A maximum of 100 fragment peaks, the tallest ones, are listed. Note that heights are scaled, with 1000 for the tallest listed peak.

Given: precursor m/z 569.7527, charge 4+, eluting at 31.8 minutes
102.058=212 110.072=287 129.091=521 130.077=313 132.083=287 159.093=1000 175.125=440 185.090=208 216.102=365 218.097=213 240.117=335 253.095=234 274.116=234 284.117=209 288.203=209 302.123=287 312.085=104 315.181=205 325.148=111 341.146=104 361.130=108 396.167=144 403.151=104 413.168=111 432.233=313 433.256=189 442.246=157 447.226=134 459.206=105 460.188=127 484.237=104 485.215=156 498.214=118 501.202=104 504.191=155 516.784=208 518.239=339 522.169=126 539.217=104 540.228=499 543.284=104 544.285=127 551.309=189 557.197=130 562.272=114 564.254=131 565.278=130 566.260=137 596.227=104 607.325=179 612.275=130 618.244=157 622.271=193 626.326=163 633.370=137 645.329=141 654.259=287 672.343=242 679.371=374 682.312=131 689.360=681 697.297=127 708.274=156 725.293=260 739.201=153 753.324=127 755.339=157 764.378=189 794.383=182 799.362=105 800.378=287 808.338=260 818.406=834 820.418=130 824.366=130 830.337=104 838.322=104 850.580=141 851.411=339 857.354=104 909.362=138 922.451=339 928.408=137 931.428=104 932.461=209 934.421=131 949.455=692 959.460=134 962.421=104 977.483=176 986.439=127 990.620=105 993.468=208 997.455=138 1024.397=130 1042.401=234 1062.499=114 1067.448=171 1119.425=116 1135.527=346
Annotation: 110.072 imm(H); 159.093 imm(W); 543.284 y4-18; 544.285 y4-17; 672.343 y5-17; 689.360 y5; 753.324 b8; 818.406 y6; 824.366 b9; 931.428 y7-18; 949.455 y7; 1135.527 y8
Candidate peptides:
1. VGETHDGGATTDWMEQEKER | probable
Modifications: none
Precursor mass error: +0.2 ppm
Share of listed intensity explained: 22%
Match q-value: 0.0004
Protein's organism: Corynebacterium glutamicum
Order taken from the database: V1-G8, T10-D12, Q16-R20

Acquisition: This one is from Corynebacterium glutamicum ATCC 13032. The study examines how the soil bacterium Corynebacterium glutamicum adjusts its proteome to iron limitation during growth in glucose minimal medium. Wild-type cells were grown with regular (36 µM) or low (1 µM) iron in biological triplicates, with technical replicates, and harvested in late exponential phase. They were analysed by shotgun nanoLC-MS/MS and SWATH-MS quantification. Sample conditions: strain: ATCC 13032; genotype: wild type; material: cells; medium: glucose minimal medium; time: late exponential phase; treatment: regular iron; dose: 36 µM iron. The peptides result from digestion with trypsin. Tandem mass spectra were obtained on TripleTOF 6600.